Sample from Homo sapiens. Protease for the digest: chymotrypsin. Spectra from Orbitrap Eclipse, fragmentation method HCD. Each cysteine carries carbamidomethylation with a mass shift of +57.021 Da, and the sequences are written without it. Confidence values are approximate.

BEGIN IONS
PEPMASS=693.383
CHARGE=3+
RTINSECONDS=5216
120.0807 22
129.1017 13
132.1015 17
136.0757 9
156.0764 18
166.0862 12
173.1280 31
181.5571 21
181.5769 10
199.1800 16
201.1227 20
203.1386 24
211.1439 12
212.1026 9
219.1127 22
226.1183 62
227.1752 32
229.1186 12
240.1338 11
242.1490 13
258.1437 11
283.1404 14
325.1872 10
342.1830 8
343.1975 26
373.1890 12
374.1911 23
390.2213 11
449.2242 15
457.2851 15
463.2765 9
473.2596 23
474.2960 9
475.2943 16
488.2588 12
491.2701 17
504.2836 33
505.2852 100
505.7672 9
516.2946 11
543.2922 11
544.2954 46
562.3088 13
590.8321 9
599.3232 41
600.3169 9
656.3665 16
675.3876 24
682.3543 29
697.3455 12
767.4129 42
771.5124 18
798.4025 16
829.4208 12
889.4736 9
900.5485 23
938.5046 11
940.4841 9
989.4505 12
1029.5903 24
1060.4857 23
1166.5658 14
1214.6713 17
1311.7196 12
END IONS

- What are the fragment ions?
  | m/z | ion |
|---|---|
| 132.1015 | y1 +L |
| 203.1386 | y2 +A |
| 771.5124 | y7 |
| 900.5485 | y8 +E |
| 1029.5903 | y9 +E |
| 1214.6713 | y11 +GQ |
| 1311.7196 | y12 +P |
| 656.3665 | y12²⁺ |
| 258.1437 | b2 +KE |
| 599.3232 | b5 +PIM |
| 767.4129 | b7 +PA |
| 938.5046 | b17²⁺ |
| 240.1338 | b2-H2O |
| 226.1183 | int. APG |
| 283.1404 | int. PGQ |
| 342.1830 | int. PIM |

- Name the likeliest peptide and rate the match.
  KEPIMPAPGQEETVRIVAL [99%]